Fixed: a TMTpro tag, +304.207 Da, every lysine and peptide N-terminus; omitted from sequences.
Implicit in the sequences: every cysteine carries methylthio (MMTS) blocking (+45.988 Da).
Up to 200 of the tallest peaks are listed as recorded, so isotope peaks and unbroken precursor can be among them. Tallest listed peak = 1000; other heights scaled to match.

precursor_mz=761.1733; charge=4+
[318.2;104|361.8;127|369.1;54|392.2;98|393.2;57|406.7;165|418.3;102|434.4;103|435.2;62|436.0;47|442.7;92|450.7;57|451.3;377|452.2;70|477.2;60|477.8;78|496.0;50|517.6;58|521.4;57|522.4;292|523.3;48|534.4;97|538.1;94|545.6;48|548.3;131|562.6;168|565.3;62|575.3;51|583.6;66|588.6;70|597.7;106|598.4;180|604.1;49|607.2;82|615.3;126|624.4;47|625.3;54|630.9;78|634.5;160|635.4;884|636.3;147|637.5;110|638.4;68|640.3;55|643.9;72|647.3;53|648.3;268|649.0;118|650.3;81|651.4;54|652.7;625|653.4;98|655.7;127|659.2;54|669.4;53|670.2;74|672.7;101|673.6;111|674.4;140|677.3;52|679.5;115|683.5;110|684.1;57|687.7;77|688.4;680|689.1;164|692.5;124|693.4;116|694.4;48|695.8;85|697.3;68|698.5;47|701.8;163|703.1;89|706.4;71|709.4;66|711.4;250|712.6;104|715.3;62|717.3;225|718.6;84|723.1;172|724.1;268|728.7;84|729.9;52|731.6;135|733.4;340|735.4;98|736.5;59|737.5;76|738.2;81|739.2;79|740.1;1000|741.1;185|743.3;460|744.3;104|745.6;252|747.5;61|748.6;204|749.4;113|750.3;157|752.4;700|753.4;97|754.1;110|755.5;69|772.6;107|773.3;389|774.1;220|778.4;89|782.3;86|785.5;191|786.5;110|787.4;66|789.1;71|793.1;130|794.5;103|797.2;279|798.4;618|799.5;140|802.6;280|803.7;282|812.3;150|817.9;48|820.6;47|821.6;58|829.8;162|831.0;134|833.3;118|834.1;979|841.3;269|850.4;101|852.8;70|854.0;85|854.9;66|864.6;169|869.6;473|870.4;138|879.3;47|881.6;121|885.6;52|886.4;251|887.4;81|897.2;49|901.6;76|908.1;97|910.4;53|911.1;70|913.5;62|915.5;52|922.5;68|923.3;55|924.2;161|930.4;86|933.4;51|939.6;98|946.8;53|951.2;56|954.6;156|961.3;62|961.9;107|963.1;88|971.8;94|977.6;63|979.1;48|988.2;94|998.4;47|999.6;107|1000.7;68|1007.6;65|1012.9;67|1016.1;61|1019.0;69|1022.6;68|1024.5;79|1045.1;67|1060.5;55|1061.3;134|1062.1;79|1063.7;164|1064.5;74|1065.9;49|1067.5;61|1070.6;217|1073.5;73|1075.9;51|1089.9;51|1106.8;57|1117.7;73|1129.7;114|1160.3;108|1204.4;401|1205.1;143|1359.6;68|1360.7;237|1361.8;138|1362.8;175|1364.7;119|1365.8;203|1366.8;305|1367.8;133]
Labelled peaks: 451.3 = y1, 452.2 = y1 isotope, 635.4 = y3, 636.3 = y3 isotope, 688.4 = y11++, 740.1 = b13-H2O++, 773.3 = y13++, 798.4 = b14++, 834.1 = b15++, 869.6 = b16++, 924.2 = y16++, 954.6 = b7, 988.2 = y18++, 1070.6 = y8, 1204.4 = b23++, 1365.8 = b12-H2O
Proposed sequence: ELPPAAAIGATSLVAAPHSSSSSPSK (confidence 99%)
Modifications: only the fixed ones; Chemical formula: C121[13C]14H223N31[15N]4O43; Precursor mass error: -1.6 ppm; Bond coverage: 10 of 25; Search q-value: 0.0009; From protein: GTPase-activating protein and VPS9 domain-containing protein 1 (GAPVD1, Q14C86); Residues: 928-953

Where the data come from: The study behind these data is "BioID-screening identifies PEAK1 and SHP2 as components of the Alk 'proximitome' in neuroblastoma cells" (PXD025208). Source species: Homo sapiens. The sample: strain: neuroblastoma cell line expressing inducible ALK-BirA*; material: cells; extract: streptavidin pull-down of biotinylated proteins. Digestion: trypsin. Peptides were fragmented with CID and the spectra were recorded on Orbitrap Fusion Lumos. Expect fragment mass errors of up to 0.5 m/z.